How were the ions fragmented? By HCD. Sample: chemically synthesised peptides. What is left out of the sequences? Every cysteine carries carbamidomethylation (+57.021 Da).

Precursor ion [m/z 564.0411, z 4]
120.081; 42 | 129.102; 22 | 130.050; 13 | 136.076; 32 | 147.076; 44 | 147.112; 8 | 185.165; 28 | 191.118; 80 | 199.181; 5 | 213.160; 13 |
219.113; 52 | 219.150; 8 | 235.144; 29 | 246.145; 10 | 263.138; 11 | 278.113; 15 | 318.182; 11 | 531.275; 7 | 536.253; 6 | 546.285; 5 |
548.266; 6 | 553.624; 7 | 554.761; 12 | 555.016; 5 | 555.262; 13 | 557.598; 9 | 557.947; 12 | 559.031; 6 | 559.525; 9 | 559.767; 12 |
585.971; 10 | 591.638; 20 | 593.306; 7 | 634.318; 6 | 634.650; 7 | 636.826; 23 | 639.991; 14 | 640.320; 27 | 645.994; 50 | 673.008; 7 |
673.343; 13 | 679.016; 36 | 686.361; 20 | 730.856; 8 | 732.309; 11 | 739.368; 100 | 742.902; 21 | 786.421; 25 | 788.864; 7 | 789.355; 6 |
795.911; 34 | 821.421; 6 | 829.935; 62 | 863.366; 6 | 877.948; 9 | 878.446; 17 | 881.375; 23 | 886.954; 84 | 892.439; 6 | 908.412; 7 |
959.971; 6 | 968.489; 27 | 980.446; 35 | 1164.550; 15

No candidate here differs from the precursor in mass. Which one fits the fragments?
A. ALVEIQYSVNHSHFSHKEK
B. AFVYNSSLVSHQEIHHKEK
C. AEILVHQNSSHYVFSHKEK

Candidate B: AFVYNSSLVSHQEIHHKEK.

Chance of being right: 0.99
What each peak is: 120.081 immonium F; 129.102 y1-H2O; 136.076 immonium Y; 147.112 y1; 185.165 int. LV-CO; 191.118 a2; 213.160 int. LV; 219.113 b2; 235.144 int. VY-CO; 263.138 int. VY; 278.113 int. YN; 318.182 b3; 546.285 y18(4+); 553.624 y14(3+); 591.638 y15(3+); 593.306 y9(2+); 636.826 y10(2+); 645.994 y16(3+); 679.016 y17(3+); 686.361 y11(2+); 742.902 y12(2+); 786.421 y13(2+); 821.421 y14-NH3(2+); 829.935 y14(2+); 877.948 y15-H2O(2+); 878.446 y15-NH3(2+); 886.954 y15(2+); 959.971 y16-NH3(2+); 968.489 y16(2+)